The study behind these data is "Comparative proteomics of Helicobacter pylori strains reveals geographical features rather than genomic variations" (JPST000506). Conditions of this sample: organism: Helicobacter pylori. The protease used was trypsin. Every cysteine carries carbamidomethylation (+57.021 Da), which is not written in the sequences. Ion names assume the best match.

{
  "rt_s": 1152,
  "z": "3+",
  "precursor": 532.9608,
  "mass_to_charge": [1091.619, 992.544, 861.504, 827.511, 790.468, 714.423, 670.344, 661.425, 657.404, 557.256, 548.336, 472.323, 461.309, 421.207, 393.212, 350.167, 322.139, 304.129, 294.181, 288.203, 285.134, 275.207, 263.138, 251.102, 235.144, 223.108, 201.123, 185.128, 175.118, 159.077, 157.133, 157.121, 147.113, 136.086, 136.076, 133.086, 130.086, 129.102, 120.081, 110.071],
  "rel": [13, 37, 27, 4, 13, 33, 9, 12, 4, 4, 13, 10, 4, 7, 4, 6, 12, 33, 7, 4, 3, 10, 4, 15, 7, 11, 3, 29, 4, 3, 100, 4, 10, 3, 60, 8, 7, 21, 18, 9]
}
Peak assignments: 147.113 y1, 275.207 y2, 461.309 y4, 548.336 y5, 661.425 y6, 790.468 y7, 861.504 y8, 992.544 y9, 1091.619 y10, 185.128 b2, 129.102 y1-H2O, 130.086 y1-NH3, 157.133 a2, 159.077 internal AS, 201.123 internal IS, 223.108 internal SY-CO, 235.144 internal YV-CO, 251.102 internal SY, 263.138 internal YV, 304.129 internal ASY-H2O, 322.139 internal ASY, 421.207 internal ASYV, 136.076 imm. Y
Peptide call: AIASYVMAEISSVKK (0.50); or AIASYVMAELSSVKK (0.50)
Precursor neutral mass: 1595.861 Da